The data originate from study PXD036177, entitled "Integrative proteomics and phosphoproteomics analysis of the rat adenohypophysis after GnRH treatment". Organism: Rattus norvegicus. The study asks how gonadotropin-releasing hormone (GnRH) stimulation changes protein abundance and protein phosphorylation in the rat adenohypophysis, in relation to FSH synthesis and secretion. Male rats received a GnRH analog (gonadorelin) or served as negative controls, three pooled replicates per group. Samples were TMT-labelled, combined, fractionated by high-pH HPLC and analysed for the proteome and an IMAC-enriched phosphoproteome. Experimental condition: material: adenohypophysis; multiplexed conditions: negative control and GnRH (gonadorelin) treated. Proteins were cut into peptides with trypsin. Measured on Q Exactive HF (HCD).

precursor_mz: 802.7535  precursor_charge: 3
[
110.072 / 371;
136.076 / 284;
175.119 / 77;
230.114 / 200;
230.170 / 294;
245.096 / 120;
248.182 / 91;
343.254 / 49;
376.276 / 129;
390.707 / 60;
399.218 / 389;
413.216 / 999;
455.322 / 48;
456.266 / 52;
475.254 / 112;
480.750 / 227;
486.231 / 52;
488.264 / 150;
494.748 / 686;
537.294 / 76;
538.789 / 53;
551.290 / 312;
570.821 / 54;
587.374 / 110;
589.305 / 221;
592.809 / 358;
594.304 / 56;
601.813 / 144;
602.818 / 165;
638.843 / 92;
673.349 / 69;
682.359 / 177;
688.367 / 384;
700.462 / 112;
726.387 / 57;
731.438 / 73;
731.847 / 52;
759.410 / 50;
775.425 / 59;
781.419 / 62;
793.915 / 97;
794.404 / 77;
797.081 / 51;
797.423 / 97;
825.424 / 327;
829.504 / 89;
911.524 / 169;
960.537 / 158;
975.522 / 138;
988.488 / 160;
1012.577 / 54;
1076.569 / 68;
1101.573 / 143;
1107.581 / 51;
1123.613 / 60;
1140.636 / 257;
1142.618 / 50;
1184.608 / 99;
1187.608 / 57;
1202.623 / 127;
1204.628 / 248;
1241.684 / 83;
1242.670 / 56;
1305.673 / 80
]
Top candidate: [TMT6plex]-IC[Carbamidomethyl]ANHYITPM[Oxidation]MELK[TMT6plex]PN 0.75; [TMT6plex]-IC[Carbamidomethyl]ANHYITPMM[Oxidation]ELK[TMT6plex]PN 0.15; [TMT6plex]-IC[Carbamidomethyl]ANHYITP[Oxidation]MMELK[TMT6plex]PN 0.05
Same sequence; the site is what is uncertain.
Source protein: RAN binding protein 1 (Ranbp1, D4A2G9); Protein positions: 114-129; Neutral mass: 2405.239 Da
Assigned peaks, assuming the first: 110.072 (immonium H), 136.076 (immonium Y), 230.114 (y2), 230.170 (whole tag), 245.096 (internal PM[Oxidation]), 343.254 (b1), 413.216 (b5++), 455.322 (internal K[TMT6plex]P), 475.254 (internal YITP), 486.231 (b6-NH3++), 494.748 (b6++), 551.290 (b7++), 570.821 (y8-CH4SO++), 587.374 (y3), 592.809 (b8-H2O++), 594.304 (y8-NH3++), 601.813 (b8++), 602.818 (y8++), 688.367 (b4), 700.462 (y4), 731.438 (internal MELK[TMT6plex]), 781.419 (prec-CH4SO+++), 797.081 (prec-NH3+++), 825.424 (b5), 829.504 (y5), 960.537 (y6), 975.522 (internal PM[Oxidation]MELK[TMT6plex]), 988.488 (b6), 1101.573 (b7), 1107.581 (y7), 1140.636 (y8-CH4SO), 1184.608 (b8-H2O), 1187.608 (y8-NH3), 1202.623 (b8), 1204.628 (y8), 1241.684 (y9-CH4SO), 1305.673 (y9)